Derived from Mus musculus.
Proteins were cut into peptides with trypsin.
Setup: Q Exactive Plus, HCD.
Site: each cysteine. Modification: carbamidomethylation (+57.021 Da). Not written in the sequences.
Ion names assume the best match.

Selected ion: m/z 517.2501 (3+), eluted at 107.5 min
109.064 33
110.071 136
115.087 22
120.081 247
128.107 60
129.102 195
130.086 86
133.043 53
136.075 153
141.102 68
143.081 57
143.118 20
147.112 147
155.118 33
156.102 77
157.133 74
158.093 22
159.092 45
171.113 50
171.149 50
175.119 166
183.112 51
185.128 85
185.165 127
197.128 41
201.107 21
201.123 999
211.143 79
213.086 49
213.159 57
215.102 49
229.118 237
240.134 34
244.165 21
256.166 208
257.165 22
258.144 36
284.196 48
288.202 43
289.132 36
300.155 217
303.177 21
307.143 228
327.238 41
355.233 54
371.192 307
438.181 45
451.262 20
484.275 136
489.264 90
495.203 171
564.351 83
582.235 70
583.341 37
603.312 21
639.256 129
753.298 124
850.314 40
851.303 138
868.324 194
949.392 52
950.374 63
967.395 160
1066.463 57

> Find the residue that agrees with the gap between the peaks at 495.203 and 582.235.
They sit 87.032 apart, and that matches serine (S) (residue mass 87.032).

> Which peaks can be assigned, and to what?
- y(1) +K, 147.112
- y(2) +C, 307.143
- y(3) +M, 438.181
- y(4) +G, 495.203
- y(5) +S, 582.235
- y(6) +G, 639.256
- y(7) +N, 753.298
- y(8) +D, 868.324
- y(9) +V, 967.395
- y(10) +V, 1066.463
- b(2) +DI, 229.118
- b(3) +A, 300.155
- b(4) +A, 371.192
- b(5) +L, 484.275
- b(6) +V, 583.341
- y(1)-18, 129.102
- y(1)-17, 130.086
- y(2)-18, 289.132
- y(8)-18, 850.314
- y(8)-17, 851.303
- y(9)-18, 949.392
- y(9)-17, 950.374
- a(2), 201.123
- int AA-28, 115.087
- int AA, 143.081
- int IA-28, 157.133
- int IA, 185.128
- int LV-28, 185.165
- int LV, 213.159
- int VD, 215.102
- int IAA, 256.166
- int ALV, 284.196
- int AALV, 355.233
- immonium C(cam), 133.043

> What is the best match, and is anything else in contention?
* DIAALVVDNGSGMCK [0.99]

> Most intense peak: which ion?
That's a(2) at m/z 201.123, in other words the first 2 residues (DI), charge 1+, minus CO.